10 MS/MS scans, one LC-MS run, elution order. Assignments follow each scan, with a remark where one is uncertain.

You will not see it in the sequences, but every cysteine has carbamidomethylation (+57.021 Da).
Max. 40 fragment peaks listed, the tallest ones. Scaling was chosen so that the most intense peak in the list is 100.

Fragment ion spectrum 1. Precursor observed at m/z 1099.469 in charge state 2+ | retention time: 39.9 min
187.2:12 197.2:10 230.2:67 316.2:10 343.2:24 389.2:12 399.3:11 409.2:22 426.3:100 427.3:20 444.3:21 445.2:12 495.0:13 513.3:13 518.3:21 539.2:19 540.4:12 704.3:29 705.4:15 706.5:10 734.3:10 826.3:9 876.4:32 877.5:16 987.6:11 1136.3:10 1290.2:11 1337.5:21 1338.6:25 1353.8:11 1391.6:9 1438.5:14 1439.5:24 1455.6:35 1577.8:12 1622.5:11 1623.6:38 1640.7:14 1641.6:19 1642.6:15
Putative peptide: DNLTLWTSDM[+15.9949]QGDGEEQNK picked at isotope +1
Conf.: high, 85%
Next best: another sequence or form (very low, 15%)
Marked peaks:
ion	m/z
y(3)	389.2
y(4)	518.3
y(6)	704.3
y(8)	876.4
y(14)	1640.7
b(2)	230.2
b(3)	343.2
b(4)	444.3
y(14)-17	1623.6
b(4)-18	426.3
b(5)-18	539.2
y(6)+i	705.4
y(8)+i	877.5

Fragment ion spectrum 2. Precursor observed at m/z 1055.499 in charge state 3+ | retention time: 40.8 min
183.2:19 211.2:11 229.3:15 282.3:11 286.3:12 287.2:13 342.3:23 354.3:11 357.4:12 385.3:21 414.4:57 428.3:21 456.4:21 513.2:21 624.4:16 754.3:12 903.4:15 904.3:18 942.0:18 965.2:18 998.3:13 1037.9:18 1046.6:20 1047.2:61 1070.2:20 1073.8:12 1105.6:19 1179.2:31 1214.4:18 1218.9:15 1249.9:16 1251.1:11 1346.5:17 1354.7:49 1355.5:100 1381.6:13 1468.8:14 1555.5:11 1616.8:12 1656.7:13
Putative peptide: VADGLPLAASMQEDEQSGRDLQ[+0.9840]QYQSQAK
Conf.: very low, 10%
Next best: VADGLPLAASMQ[+0.9840]EDEQSGRDLQQYQSQAK (very low, 10%); VADGLPLAASMQEDEQSGRDLQQ[+0.9840]YQSQAK (very low, 10%); VADGLPLAASMQEDEQSGRDLQQYQSQ[+0.9840]AK (very low, 10%); another sequence or form (low, 60%)
Marked peaks, assuming the first:
ion	m/z
y(18)^2	1070.2
y(20)^2	1179.2
y(21)^2	1214.4
y(22)^2	1249.9
y(24)^2	1355.5
b(3)	286.3
b(5)	456.4
a(5)	428.3

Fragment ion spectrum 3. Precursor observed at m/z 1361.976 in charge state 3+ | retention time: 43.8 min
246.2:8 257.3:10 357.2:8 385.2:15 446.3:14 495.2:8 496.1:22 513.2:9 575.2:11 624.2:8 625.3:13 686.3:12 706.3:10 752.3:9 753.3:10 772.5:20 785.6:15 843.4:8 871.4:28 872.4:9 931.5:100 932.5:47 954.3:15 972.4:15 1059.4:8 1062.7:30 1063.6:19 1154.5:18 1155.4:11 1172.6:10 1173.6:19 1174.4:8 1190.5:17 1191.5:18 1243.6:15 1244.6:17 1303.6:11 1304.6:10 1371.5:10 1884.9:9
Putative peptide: TQHEEFVTSLAQQQQQQQQQQQQLQMPQMEAEVK picked at isotope +1
Conf.: very low, 25%
Next best: TQHEEFVTSLAQQQQQ[+0.9840]QQQQQQQLQMPQMEAEVK (very low, 10%); TQHEEFVTSLAQQ[+0.9840]QQQQQQQQQQLQMPQMEAEVK (very low, 5%); TQHEEFVTSLAQQQQ[+0.9840]QQQQQQQQLQMPQMEAEVK (very low, 5%); another sequence or form (low, 55%)
Marked peaks, assuming the first:
ion	m/z
y(2)	246.2
y(4)	446.3
y(5)	575.2
y(6)	706.3
y(8)	931.5
y(9)	1062.7
y(10)	1190.5
y(11)	1303.6
b(4)	496.1
b(5)	625.3
b(7)	871.4
b(8)	972.4
b(9)	1059.4
b(10)	1172.6
b(11)	1243.6
b(12)^2	686.3
y(3)-18	357.2
y(10)-17	1173.6
b(10)-18	1154.5
a(7)	843.4
b(7)+i	872.4
y(8)+i	932.5
y(9)+i	1063.6
b(10)-18+i	1155.4
y(10)-17+i	1174.4
y(11)+i	1304.6

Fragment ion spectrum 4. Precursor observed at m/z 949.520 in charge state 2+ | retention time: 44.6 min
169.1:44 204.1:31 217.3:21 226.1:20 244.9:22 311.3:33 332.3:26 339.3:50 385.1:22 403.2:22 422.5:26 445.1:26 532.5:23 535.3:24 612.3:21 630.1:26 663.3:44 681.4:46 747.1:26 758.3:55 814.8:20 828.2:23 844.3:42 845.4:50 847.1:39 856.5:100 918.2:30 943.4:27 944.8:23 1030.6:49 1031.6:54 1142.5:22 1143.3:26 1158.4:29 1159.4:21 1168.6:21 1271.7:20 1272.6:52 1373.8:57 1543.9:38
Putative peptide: SVPAGLTLQSVSPQ[+0.9840]SLQGK
Conf.: high, 95%
Next best: none found
Marked peaks:
ion	m/z
y(2)	204.1
y(3)	332.3
y(4)	445.1
y(5)	532.5
y(7)	758.3
y(8)	845.4
y(10)	1031.6
y(12)	1272.6
y(13)	1373.8
y(15)	1543.9
y(17)^2	856.5
y(11)-17	1142.5
b(2)-18	169.1

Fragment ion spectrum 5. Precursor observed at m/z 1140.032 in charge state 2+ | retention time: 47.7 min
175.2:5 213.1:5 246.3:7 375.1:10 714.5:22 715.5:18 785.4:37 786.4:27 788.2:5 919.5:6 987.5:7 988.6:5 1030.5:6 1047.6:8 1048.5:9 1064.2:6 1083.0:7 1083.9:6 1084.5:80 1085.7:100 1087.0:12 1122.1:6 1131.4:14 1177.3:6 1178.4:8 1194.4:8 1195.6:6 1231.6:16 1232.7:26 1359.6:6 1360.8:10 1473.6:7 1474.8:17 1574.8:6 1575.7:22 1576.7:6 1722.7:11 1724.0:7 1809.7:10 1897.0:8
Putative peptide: LPDGSSFTNQFPSDAPLEEAR picked at isotope +1
Conf.: very low, 35%
Next best: LPDGSSFTNQ[+0.9840]FPSDAPLEEAR (very low, 35%); LPDGSSFTN[+0.9840]QFPSDAPLEEAR (very low, 20%)
Marked peaks, assuming the first:
ion	m/z
y(1)	175.2
y(2)	246.3
y(3)	375.1
y(6)	714.5
y(7)	785.4
y(9)	987.5
y(10)	1084.5
y(11)	1231.6
y(12)	1359.6
y(13)	1473.6
y(14)	1574.8
y(20)^2	1083.0
b(9)	919.5
b(10)	1047.6
b(11)	1194.4
b(10)-17	1030.5
b(11)-17	1177.3
b(13)-18	1360.8
parent-17^2	1131.4
y(9)+i	988.6
b(11)+i	1195.6

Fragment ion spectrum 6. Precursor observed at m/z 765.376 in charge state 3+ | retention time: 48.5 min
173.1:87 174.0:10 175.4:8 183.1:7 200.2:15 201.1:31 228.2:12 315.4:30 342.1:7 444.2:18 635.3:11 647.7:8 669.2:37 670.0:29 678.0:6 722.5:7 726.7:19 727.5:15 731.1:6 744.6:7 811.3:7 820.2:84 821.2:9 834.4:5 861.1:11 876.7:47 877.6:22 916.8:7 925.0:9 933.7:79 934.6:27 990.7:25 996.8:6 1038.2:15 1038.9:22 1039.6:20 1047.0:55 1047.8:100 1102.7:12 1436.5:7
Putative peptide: TVNLNLWDTAGQEEYDRLR picked at isotope +1
Conf.: moderate, 75%
Next best: TVNLNLWDTAGQ[+0.9840]EEYDRLR (very low, 5%); TVNLN[+0.9840]LWDTAGQEEYDRLR (very low, 5%)
Marked peaks, assuming the first:
ion	m/z
y(3)	444.2
y(5)	722.5
y(11)^2	669.2
y(12)^2	726.7
y(13)^2	820.2
y(14)^2	876.7
y(15)^2	933.7
y(17)^2	1047.0
b(2)	201.1
b(3)	315.4
y(6)-17	834.4
y(17)-18^2	1038.2
b(2)-18	183.1
b(9)-18	1039.6
a(2)	173.1

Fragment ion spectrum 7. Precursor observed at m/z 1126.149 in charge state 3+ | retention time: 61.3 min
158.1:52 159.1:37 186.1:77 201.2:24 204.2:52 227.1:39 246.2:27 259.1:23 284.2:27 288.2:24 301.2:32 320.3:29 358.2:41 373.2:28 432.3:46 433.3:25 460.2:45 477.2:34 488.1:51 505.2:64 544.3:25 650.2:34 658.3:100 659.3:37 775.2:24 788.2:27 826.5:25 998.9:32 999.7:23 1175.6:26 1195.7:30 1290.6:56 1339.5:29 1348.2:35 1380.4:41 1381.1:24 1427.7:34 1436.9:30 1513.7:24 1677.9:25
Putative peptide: NADGFIDLEEYIGDM[+15.9949]YSHDGN[+0.9840]TDEPEWVK
Conf.: low, 55%
Next best: another sequence or form (low, 45%)
Marked peaks:
ion	m/z
y(2)	246.2
y(3)	432.3
y(5)	658.3
y(10)	1175.6
y(11)	1290.6
y(12)	1427.7
y(14)	1677.9
y(17)^2	998.9
y(23)^2	1380.4
y(24)^2	1436.9
b(2)	186.1
b(3)	301.2
b(4)	358.2
b(5)	505.2
y(4)-17	544.3
b(3)-17	284.2
a(2)	158.1
a(5)	477.2
W immonium	159.1
y(5)+i	659.3

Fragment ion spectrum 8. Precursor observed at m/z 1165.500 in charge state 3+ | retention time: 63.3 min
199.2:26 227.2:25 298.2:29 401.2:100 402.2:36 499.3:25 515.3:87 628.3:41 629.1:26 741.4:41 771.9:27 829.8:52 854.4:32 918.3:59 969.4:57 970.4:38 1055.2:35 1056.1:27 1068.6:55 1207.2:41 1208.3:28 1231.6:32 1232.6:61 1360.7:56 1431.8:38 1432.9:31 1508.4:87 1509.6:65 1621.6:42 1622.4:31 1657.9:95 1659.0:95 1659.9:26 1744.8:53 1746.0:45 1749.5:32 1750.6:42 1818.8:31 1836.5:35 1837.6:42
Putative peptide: HDDSSDNFCEADDIQSPEAEYVDLLLNPER picked at isotope +1
Conf.: moderate, 80%
Next best: another sequence or form (very low, 20%)
Marked peaks:
ion	m/z
y(3)	401.2
y(4)	515.3
y(5)	628.3
y(6)	741.4
y(7)	854.4
y(8)	969.4
y(9)	1068.6
y(10)	1231.6
y(11)	1360.7
y(12)	1431.8
y(14)	1657.9
y(15)	1744.8
b(8)	918.3
b(10)	1207.2
b(13)	1508.4
b(15)	1749.5
b(16)	1836.5
y(13)-18^2	771.9
b(14) or y(28)^2	1621.6
y(3)+i	402.2
y(8)+i	970.4
b(10)+i	1208.3
y(12)+i	1432.9
b(13)+i	1509.6
y(14)+i	1659.0
y(15)+i	1746.0
b(15)+i	1750.6
b(16)+i	1837.6

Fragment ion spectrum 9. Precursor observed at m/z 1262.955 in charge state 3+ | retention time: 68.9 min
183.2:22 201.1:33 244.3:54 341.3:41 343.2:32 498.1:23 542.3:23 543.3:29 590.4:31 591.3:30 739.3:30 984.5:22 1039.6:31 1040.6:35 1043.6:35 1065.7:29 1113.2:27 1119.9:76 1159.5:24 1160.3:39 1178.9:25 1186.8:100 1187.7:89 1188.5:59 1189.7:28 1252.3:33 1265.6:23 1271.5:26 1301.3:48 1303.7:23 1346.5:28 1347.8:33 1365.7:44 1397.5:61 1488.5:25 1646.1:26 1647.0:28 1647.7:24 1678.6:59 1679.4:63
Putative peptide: not identified

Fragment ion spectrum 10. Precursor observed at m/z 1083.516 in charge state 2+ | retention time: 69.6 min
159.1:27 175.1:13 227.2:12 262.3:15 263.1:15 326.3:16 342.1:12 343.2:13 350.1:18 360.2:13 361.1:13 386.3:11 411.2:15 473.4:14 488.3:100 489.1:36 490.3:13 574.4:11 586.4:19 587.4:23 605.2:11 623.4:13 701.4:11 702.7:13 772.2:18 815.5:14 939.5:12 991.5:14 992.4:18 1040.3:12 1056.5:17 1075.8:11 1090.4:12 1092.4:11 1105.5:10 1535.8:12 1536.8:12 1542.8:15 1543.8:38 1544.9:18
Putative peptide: DFSWSPGGNIIAFWVPEDK picked at isotope +1
Conf.: low, 40%
Next best: DFSWSPGGN[+0.9840]IIAFWVPEDK (very low, 25%); another sequence or form (very low, 35%)
Marked peaks, assuming the first:
ion	m/z
y(2)	262.3
y(4)	488.3
y(5)	587.4
y(8)	991.5
y(14)	1542.8
y(14)^2	772.2
y(15)^2	815.5
b(3)	350.1
b(5)	623.4
b(5)-18	605.2
W immonium	159.1
y(4)+i	489.1

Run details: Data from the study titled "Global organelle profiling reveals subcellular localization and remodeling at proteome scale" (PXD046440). Species in the dataset: Homo sapiens and Human coronavirus OC43. Sample details: strain: HEK293; material: cells. The protein sample was treated with trypsin for digestion. Recorded with HCD fragmentation (instrument: Orbitrap Fusion Lumos). Low-resolution MS/MS; allow 0.5 m/z on fragment masses.